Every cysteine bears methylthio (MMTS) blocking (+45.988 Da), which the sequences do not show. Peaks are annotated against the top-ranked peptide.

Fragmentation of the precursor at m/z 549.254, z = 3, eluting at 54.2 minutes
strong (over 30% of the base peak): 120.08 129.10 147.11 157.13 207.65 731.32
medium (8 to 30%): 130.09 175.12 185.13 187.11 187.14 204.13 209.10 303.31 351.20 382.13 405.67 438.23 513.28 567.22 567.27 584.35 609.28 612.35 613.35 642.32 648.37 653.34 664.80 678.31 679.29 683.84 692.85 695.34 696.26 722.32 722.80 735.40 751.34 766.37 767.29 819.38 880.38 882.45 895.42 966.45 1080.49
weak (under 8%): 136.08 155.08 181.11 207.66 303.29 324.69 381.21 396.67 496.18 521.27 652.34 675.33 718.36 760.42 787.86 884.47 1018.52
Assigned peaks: 147.11 [y1], 204.13 [y2], 351.20 [y3], 438.23 [y4], 567.27 [y5], 695.34 [y6], 766.37 [y7], 895.42 [y8], 966.45 [y9], 1080.49 [y10], 609.28 [y11²⁺], 731.32 [y13²⁺], 787.86 [y14²⁺], 185.13 [b2], 751.34 [b7], 880.38 [b8], 129.10 [y1-H2O], 130.09 [y1-NH3], 187.11 [y2-NH3], 678.31 [y6-NH3], 664.80 [y12-H2O²⁺], 722.32 [y13-H2O²⁺], 722.80 [y13-NH3²⁺], 157.13 [a2], 382.13 [DEH internal], 496.18 [DEHN internal], 120.08 [Imm-F]
Possible sequences:
#1 AIDEHNAEAQESFGK: 99%
PTMs: none; Monoisotopic mass: 1644.7380 Da; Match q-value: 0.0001; Measured neutral mass: 1644.740 Da; Residues whose order the peaks leave open: D3-E4

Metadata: Taxonomy: Mus musculus. Experimental condition: strain: TSGFP trophoblast stem cell line; material: trophoblast stem cells; genotype: Tbl1x-3xFlag overexpression; treatment: PD0325901; dose: 3 µM; extract: anti-FLAG co-immunoprecipitation of nuclear extract, on-bead digest; method: Q Exactive HF. Digestion was done with trypsin. Acquired with HCD fragmentation.